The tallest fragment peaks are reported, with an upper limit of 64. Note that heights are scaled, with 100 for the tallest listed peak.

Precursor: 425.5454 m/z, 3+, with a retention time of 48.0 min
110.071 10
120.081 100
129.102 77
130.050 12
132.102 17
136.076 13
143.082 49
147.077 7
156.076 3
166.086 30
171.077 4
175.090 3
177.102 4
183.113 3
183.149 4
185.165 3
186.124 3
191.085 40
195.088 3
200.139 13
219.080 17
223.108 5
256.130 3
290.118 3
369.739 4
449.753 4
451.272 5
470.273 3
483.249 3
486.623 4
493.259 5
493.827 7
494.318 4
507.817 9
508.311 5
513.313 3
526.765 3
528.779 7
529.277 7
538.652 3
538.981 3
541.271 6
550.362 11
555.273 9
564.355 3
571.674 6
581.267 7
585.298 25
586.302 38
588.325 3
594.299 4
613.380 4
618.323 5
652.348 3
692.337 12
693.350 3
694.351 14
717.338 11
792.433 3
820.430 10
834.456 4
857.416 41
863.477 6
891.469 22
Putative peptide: SMAKYLRDSGF (prob. 0.99)
Molecular formula: C56H87N15O17S; Calculated mass: 1273.6125 Da; Precursor error: +1.5 ppm; Share of listed intensity explained: 45%; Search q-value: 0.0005
Labelled peaks: F immonium (120.081) | Y immonium (136.076) | y1 (166.086) | a2 (191.085) | internal-AK (200.139) | b2 (219.080) | y2 (223.108) | b3 (290.118) | b8(2+) (483.249) | y8(2+) (493.259) | b9(2+) (526.765) | y9(2+) (528.779) | y9(2+) isotope (529.277) | b10(2+) (555.273) | y10-H2O(2+) (585.298) | y10(2+) (594.299) | b6 (694.351) | y7 (857.416)

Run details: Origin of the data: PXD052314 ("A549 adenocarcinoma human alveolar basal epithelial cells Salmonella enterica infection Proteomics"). Species listed for the study: Escherichia coli and Homo sapiens. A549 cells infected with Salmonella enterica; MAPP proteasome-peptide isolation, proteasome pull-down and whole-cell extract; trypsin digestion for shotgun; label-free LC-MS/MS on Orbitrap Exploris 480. Was there a digestion step? No, the peptides were measured without protease treatment. Peptides were fragmented with HCD and the spectra were recorded on Orbitrap Exploris 480.